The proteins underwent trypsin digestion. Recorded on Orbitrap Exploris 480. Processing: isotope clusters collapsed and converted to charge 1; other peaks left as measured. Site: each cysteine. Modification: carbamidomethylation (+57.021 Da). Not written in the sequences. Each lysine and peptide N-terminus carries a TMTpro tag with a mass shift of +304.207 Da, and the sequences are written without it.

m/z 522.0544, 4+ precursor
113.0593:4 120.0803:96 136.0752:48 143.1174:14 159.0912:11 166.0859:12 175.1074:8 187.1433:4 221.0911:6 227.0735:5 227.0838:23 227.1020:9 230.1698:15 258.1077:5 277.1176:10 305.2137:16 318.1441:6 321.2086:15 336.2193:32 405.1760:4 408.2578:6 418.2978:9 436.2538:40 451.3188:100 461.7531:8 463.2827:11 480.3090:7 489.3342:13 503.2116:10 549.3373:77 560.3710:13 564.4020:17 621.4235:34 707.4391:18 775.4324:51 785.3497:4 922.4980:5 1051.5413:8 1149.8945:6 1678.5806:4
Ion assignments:
451.3188 y1 +K
564.4020 y2 +L
621.4235 y3 +G
436.2538 b1 +M
549.3373 b2 +L
775.4324 b4 +PE
922.4980 b5 +F
1051.5413 b6 +E
408.2578 a1
227.1020 internal-PE
258.1077 internal-EQ
277.1176 internal-EF
405.1760 internal-FEQ
503.2116 internal-PEFE
120.0803 imm. F
305.2137 tag ion
First choice: MLPEFEQATLGLK
Match probability: 99%
Mods: only the fixed ones
Elemental formula: C83[13C]14H159N17[15N]4O26S
Calculated monoisotopic mass: 2084.1837 Da
Error: +2.3 ppm
Cleavages seen: 8 of 12
Precursor neutral mass: 2084.188 Da